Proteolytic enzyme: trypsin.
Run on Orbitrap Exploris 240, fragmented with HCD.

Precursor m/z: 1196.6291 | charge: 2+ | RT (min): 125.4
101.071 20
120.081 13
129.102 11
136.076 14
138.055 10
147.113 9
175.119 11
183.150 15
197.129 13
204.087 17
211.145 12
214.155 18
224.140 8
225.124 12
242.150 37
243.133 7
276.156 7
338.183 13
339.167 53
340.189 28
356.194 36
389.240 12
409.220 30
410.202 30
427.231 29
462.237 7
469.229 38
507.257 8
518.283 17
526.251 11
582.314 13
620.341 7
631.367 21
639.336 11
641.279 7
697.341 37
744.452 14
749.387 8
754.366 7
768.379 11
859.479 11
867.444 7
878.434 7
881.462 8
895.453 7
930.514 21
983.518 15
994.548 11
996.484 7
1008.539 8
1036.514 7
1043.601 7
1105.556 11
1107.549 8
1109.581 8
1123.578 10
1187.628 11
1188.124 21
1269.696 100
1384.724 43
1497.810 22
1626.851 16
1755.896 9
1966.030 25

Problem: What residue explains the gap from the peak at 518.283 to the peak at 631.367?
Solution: The residue mass of leucine or isoleucine (L/I) is 113.084, which matches the gap of 113.084.

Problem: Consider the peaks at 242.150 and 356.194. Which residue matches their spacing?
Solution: The gap comes to 114.044. The residue that fits is asparagine (N), residue mass 114.043.

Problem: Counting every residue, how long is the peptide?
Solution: 21 amino acid residues.

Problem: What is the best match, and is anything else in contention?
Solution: QLNAPLEEIDPEIADIIELEK
P(correct): 99%

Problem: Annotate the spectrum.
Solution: 147.11 is y1 +K | 276.16 is y2 +E | 389.24 is y3 +L | 518.28 is y4 +E | 631.37 is y5 +I | 744.45 is y6 +I | 859.48 is y7 +D | 930.51 is y8 +A | 1043.60 is y9 +I | 1269.70 is y11 +PE | 1384.72 is y12 +D | 1497.81 is y13 +I | 1626.85 is y14 +E | 1755.90 is y15 +E | 1966.03 is y17 +PL | 983.52 is y17++ | 242.15 is b2 +QL | 356.19 is b3 +N | 427.23 is b4 +A | 895.45 is b8 | 1008.54 is b9 +I | 129.10 is y1-H2O | 224.14 is b2-H2O | 225.12 is b2-NH3 | 338.18 is b3-H2O | 339.17 is b3-NH3 | 409.22 is b4-H2O | 410.20 is b4-NH3 | 507.26 is b5-NH3 | 620.34 is b6-NH3 | 749.39 is b7-NH3 | 1105.56 is b10-H2O | 101.07 is a1 | 214.16 is a2 | 1187.63 is p-H2O++ | 1188.12 is p-NH3++ | 183.15 is int(PL-CO) | 211.15 is int(PL) | 243.13 is int(LE) | 340.19 is int(PLE) | 469.23 is int(PLEE) | 526.25 is int(PEIAD) | 582.31 is int(PLEEI) | 639.34 is int(PEIADI) | 697.34 is int(PLEEID)

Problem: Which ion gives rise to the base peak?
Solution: That's y11 at m/z 1269.696, in other words the last 11 residues (PEIADIIELEK), charge 1+.

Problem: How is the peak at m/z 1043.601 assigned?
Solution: Ion: y9. m/z: 1043.601. Corresponds to the last 9 residues (IADIIELEK), charge 1+.

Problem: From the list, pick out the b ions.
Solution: b2, b3, b4, b8 and b9.